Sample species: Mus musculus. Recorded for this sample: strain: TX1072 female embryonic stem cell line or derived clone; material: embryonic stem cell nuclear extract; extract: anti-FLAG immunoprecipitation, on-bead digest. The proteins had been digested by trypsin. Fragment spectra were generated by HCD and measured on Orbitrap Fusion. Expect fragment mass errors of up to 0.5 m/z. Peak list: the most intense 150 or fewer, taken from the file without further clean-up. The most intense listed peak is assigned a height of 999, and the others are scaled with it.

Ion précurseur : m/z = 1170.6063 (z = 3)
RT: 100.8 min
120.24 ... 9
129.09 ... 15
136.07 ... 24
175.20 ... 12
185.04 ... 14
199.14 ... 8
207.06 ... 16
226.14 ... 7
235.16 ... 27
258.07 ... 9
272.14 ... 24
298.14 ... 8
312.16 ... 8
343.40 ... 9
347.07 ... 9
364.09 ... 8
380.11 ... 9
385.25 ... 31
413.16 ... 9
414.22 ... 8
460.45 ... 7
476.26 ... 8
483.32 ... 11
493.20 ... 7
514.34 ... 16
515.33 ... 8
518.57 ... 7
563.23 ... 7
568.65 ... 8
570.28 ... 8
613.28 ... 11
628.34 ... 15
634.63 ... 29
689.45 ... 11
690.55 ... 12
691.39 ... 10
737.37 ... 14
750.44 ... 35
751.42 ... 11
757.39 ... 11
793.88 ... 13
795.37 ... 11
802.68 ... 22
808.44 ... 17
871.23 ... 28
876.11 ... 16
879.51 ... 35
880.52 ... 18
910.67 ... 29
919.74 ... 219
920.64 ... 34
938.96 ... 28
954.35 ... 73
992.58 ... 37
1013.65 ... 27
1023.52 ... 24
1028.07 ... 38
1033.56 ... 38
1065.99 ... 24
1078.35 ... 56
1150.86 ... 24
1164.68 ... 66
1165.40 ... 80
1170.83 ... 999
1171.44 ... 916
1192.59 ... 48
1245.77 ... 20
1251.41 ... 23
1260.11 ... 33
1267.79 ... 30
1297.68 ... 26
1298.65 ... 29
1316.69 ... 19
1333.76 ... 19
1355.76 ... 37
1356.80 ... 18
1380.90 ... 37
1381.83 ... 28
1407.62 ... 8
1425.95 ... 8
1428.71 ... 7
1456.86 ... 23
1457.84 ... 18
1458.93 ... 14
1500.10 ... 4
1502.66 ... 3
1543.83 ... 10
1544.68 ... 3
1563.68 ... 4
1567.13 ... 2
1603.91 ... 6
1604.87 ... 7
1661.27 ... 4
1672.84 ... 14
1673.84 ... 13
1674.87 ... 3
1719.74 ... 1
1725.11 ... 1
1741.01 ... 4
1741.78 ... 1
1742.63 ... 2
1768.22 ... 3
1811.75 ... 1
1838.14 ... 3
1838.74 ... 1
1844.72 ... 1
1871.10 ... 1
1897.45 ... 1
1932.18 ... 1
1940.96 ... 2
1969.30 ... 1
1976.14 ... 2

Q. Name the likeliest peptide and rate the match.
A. {"AILDIERPDLMIYEPHFTYSLLEHVELPR": 0.99}

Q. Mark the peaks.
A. y1 (175.20), y2 (272.14), y3 (385.25), y4 (514.34), y6 (750.44), y7 (879.51), y8 (992.58), y10 (1192.59), y11 (1355.76), y12 (1456.86), y13 (1603.91), y14 (1741.01), y14^2 (871.23), y15^2 (919.74), y23^2 (1428.71), y25^3 (1033.56), b2 (185.04), b3 (298.14), b4 (413.16), b9 (1023.52), b11 (1267.79), b11^2 (634.63), b13 (1543.83), b14 (1672.84), b16^2 (954.35), b18^2 (1078.35), b21^2 (1260.11), y15-H2O^2 (910.67), b19-H2O^2 (1150.86), parent-H2O^3 (1164.68), imm(F) (120.24), imm(Y) (136.07), y4 isotope (515.33), y6 isotope (751.42), y7 isotope (880.52), y11 isotope (1356.80), y12 isotope (1457.84), b13 isotope (1544.68), y13 isotope (1604.87), b14 isotope (1673.84)

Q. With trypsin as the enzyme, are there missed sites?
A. None present.

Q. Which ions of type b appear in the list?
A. b2, b3, b4, b9, b11, b13, b14, b16, b18 and b21.

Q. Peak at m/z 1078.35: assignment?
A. The peak at m/z 1078.35 is the ion b18^2, which here means the first 18 residues (AILDIERPDLMIYEPHFT), charge 2+.